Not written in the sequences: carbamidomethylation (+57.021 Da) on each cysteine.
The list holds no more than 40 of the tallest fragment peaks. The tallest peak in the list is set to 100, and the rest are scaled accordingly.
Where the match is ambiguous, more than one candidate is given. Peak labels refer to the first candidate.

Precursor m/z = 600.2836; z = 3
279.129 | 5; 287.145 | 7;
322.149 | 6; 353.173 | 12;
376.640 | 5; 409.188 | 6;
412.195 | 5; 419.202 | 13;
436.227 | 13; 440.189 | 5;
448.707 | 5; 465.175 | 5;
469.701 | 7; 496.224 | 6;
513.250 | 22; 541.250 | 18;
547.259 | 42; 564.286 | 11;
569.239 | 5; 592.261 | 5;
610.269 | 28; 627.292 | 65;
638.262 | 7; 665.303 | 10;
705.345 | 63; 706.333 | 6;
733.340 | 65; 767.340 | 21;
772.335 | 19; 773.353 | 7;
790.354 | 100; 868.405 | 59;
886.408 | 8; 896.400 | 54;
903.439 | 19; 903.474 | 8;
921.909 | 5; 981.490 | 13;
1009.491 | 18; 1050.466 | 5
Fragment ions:
y6+	790.354
y5+	627.292
b5+	733.340
a5+	705.345
a6+	868.405
b6+	896.400
b4+	547.259
y5-NH3+	610.269
y4+	513.250
y7+	903.439
b7+	1009.491
b3+	419.202
a7+	981.490
y7-NH3+	886.408
b2-NH3+	287.145
y3-NH3+	409.188
y4-NH3+	496.224
b6-NH3++	440.189
b6++	448.707
What it could be:
1. FRDQWYLYNSNHR 0.99
Mods: none | Formula: C82H111N25O22 | Cleavages seen: 7 of 12 | Measured neutral mass: 1797.829 Da

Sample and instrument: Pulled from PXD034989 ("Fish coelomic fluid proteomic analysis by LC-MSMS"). Enzymatic digestion was performed using trypsin. The peptides were measured on timsTOF Pro.